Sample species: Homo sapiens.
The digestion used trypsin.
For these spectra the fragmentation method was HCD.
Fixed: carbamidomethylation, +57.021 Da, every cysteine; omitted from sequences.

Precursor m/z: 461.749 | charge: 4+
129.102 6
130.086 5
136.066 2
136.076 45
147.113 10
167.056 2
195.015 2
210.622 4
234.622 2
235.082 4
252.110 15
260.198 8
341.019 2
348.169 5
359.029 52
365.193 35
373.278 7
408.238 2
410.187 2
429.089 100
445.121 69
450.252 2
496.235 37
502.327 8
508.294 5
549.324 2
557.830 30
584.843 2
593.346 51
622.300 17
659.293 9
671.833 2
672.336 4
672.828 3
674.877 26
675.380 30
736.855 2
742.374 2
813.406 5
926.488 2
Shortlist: {"NHLMYAVREEVEILK": "near certain, 99%"}
Modifications: none; Intensity explained: 58%; Bond coverage: 11 of 14; Organism: Homo sapiens
Marked peaks:
129.10,y1-H2O
130.09,y1-NH3
136.08,Y immonium
147.11,y1
235.08,b2-NH3
252.11,b2
260.20,y2
348.17,b3-NH3
365.19,b3
373.28,y3
450.25,y11³⁺
496.24,b4
502.33,y4
508.29,y8²⁺
557.83,y9²⁺
593.35,y10²⁺
622.30,b10²⁺
659.29,b5
671.83,b11²⁺
674.88,y11²⁺
675.38,y11²⁺ iso1